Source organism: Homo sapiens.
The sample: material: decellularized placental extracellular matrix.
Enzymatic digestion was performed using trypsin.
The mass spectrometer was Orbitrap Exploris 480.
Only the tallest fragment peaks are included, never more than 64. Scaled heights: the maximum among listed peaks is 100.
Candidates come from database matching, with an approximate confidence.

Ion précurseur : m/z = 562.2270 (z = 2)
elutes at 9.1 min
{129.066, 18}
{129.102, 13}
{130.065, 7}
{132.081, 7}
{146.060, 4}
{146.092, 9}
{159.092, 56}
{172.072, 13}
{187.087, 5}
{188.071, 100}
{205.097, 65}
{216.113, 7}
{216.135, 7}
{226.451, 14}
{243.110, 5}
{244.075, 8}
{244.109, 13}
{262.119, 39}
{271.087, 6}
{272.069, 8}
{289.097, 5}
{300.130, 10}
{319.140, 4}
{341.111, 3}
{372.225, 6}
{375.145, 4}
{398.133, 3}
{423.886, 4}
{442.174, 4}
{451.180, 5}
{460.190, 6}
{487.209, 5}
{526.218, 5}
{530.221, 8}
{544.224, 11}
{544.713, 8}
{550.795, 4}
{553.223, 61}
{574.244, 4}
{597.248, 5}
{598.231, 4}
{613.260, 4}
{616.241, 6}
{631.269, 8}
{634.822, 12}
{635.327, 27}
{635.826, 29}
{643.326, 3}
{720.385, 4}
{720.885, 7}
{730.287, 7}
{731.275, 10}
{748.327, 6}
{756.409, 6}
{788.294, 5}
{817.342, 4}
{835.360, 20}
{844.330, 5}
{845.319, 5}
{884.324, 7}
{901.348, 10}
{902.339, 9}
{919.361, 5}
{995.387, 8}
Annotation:
205.097 → y(1) +W
262.119 → y(2) +G
319.140 → y(3) +G
748.327 → y(7)
835.360 → y(8) +S
995.387 → y(9) +C[Carbamidomethyl]
289.097 → b(2) +QC[Carbamidomethyl]
919.361 → b(9)
187.087 → y(1)-H2O
244.109 → y(2)-H2O
817.342 → y(8)-H2O
271.087 → b(2)-H2O
272.069 → b(2)-NH3
616.241 → b(5)-NH3
730.287 → b(6)-H2O
788.294 → b(7)-NH3
844.330 → b(8)-H2O
901.348 → b(9)-H2O
902.339 → b(9)-NH3
451.180 → b(9)-H2O++
553.223 → precursor-H2O++
172.072 → int GGG
216.135 → int SK
159.092 → Imm-W
Call: QC[Carbamidomethyl]SKEDGGGW (high)
PTMs: carbamidomethylation on C2; Molecular formula: C45H66N14O18S; Theoretical neutral mass: 1122.4400 Da; Share of listed intensity explained: 48%; Source protein: Fibrinogen beta chain (FGB, P02675); Protein positions: 423-432; Taxon: Homo sapiens; Peptide ends: one end was not made by the enzyme